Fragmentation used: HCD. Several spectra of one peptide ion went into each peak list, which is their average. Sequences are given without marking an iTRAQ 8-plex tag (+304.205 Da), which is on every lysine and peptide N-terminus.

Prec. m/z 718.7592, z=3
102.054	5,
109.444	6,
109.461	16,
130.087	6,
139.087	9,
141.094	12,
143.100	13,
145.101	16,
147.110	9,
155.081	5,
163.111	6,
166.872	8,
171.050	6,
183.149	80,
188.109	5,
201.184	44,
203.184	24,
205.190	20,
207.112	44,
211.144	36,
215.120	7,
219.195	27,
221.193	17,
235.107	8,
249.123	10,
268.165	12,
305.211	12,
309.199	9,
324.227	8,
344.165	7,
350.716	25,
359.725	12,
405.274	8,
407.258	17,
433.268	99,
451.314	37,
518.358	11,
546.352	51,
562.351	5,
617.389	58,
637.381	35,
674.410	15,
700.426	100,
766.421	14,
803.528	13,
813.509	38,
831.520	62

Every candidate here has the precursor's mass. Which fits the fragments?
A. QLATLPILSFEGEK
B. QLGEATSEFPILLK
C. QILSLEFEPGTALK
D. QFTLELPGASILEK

Answer: A
b and y ions matched: 7 for A, 3 for B, 3 for C and 2 for D.

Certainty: 99%
Assignments: [(102.05, "imm E"), (183.15, "int. LP-CO"), (207.11, "int. SF-CO"), (211.14, "int. LP"), (235.11, "int. SF"), (305.21, "tag ion"), (324.23, "int. LPI"), (405.27, "a1"), (433.27, "b1"), (451.31, "y1"), (518.36, "a2"), (546.35, "b2"), (562.35, "y2-H2O"), (617.39, "b3"), (637.38, "y3"), (700.43, "b4-H2O"), (766.42, "y4"), (803.53, "a5"), (813.51, "b5-H2O"), (831.52, "b5")]